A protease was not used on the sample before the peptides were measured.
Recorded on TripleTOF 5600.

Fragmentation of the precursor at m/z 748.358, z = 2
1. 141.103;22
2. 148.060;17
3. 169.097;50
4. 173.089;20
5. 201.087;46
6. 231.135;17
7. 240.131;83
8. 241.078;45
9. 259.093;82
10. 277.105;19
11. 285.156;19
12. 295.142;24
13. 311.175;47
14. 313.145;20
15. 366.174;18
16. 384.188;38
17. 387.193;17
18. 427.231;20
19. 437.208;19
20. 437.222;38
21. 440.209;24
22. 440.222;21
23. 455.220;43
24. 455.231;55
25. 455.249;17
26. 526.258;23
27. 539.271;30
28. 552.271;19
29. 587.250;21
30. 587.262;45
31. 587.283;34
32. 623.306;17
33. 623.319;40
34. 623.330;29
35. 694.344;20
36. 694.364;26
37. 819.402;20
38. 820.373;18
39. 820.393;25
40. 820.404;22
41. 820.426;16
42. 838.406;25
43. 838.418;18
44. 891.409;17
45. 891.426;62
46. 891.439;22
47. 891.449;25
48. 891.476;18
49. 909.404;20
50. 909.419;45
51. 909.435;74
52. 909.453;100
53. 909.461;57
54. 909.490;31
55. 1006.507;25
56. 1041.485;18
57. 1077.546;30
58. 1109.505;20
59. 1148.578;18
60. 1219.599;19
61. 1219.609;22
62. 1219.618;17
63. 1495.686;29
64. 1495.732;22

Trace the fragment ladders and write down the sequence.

For the precursor at m/z 748.358 in charge state 2+, the neutral mass is 1494.701 Da.

y-ion series, C-terminus onward, starting at 19.018 (water plus a proton):
y1 148.060: +129.042 = E
y2 277.105: +129.045 = E
y ion 587.262: +310.157 = residues left unassigned
y ion 1041.485: +454.223 = residues left unassigned
Last y ion to MH+: 454.22 = residues left unassigned

b ladder as read from the N-terminus, with a proton (1.007) as the base:
b2 169.097: +168.090 = possibly A + P
b4 313.145: +144.048 = possibly G + S
b5 384.188: +71.043 = A
b6 455.220: +71.032 = A
b7 552.271: +97.051 = P
b8 623.319: +71.048 = A
b9 694.344: +71.025 = A
b11 838.406: +144.062 = possibly G + S
b12 909.435: +71.029 = A
b13 1006.507: +97.072 = P
b14 1077.546: +71.039 = A
b15 1148.578: +71.032 = A
b16 1219.609: +71.031 = A
Delta (MH+ - H2O - last b): 258.09 = perhaps E + E

What the steps support is {168.090}{144.048}AAPAA{144.062}APAAAEE; they leave the rest open.

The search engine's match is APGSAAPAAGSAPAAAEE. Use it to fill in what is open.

AP accounts for the 168.090 gap (calc. 168.090).
GS accounts for the 144.048 gap (calc. 144.053).
GS accounts for the 144.062 gap (calc. 144.053).
The peptide's calculated mass is 1494.695 Da.

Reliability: near certain
Identified fragments: a2 at 141.103; y1 at 148.060; b2 at 169.097; y2-H2O at 259.093; y2 at 277.105; a4 at 285.156; b4-H2O at 295.142; b4 at 313.145; b5-H2O at 366.174; b5 at 384.188; a6 at 427.231; b6-H2O at 437.208; b6 at 455.220; b7 at 552.271; y6 at 587.262; b8 at 623.319; b9 at 694.344; b11-H2O at 820.393; b11 at 838.406; b12-H2O at 891.426; b12 at 909.435; b13 at 1006.507; y12 at 1041.485; b14 at 1077.546; b15 at 1148.578; b16 at 1219.609